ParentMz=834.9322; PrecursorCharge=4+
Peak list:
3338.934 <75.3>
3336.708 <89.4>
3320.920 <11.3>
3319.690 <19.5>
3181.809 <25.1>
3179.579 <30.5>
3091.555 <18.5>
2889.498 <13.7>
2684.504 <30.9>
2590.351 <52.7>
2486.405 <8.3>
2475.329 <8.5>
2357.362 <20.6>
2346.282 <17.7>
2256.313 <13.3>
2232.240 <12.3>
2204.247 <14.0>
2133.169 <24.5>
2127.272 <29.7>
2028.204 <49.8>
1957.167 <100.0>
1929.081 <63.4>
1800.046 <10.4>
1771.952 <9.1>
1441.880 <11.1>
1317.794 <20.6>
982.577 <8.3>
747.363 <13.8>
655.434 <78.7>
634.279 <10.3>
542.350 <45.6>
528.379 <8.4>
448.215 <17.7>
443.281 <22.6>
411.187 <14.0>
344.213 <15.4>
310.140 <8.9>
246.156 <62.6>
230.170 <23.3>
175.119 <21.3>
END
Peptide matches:
* (+229.16)-NALLSLAK(+229.16)GDRSEDFGVNEDLADSDAR, 90%
PTMs: a TMT 6/10/11-plex tag on the N-terminus and a TMT 6/10/11-plex tag on K8 | Share of listed intensity explained: 43% | Backbone bonds with an ion: 12 of 26 | Source protein: Annexin A1 (ANXA1, P04083) | Measured neutral mass: 3335.700 Da
Explained peaks: 175.119 = y1 | 230.170 = whole tag | 246.156 = y2 | 344.213 = b1 | 448.215 = y4 | 634.279 = y6 | 747.363 = y7 | 1441.880 = b10 | 1929.081 = b14 | 2133.169 = b16 | 2204.247 = a17 | 2232.240 = b17 | 2346.282 = b18 | 2475.329 = b19 | 2590.351 = b20 | 2889.498 = b23 | 3091.555 = b25 | 3336.708 = p

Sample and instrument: The sample derives from Homo sapiens. Recorded for this sample: material: esophageal biopsy; multiplexed: Barrett's esophagus, paired adjacent normal and non-Barrett's control biopsies. Enzyme: trypsin. Instrument used: Q Exactive HF-X. Fragment peaks have been charge-reduced to 1+ wherever their charge could be determined.